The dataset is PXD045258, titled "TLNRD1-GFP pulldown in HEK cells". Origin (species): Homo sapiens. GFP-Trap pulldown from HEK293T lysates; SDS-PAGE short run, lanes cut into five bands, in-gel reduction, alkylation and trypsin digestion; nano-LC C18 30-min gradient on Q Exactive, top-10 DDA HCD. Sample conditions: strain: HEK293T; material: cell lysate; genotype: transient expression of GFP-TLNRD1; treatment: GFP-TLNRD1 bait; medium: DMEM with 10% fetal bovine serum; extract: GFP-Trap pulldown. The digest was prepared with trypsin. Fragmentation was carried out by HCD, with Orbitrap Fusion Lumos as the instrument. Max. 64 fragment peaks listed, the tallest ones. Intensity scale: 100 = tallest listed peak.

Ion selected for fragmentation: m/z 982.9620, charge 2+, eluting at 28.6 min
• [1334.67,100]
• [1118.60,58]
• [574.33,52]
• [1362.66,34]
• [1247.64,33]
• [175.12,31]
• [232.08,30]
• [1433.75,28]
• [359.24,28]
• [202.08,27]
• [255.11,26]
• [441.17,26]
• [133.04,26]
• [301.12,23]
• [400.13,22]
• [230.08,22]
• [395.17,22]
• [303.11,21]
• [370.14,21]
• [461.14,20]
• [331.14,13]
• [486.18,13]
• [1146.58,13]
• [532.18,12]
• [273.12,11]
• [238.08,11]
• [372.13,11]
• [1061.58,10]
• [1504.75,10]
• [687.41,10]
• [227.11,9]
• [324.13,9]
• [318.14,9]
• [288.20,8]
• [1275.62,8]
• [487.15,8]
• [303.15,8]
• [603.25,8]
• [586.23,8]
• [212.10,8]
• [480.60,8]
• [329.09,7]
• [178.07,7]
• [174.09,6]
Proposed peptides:
#1 (fo)-NSAC(cam)AVSEGC(cam)TLLSQALR (65%)
#2 NS(fo)AC(cam)AVSEGC(cam)TLLSQALR (15%)
#3 NSAC(cam)AVS(fo)EGC(cam)TLLSQALR (5%)
#4 other (15%)
The peaks do not settle the modification site.
From protein: Talin rod domain-containing protein 1 (TLNRD1, Q9H1K6); Organism: Homo sapiens
Peaks accounted for (first sequence): imm(C(cam)) = 133.04, y_1 = 175.12, a_2 = 202.08, b_2 = 230.08, int AC(cam) = 232.08, a_3 = 273.12, y_2 = 288.20, b_3 = 301.12, int AC(cam)A = 303.11, int C(cam)AV = 331.14, y_3 = 359.24, b_4 = 461.14, b_5 = 532.18, y_5 = 574.33, y_6 = 687.41, y_9 = 1061.58, y_10 = 1118.60, y_11 = 1247.64, y_12 = 1334.67, y_13 = 1433.75, y_14 = 1504.75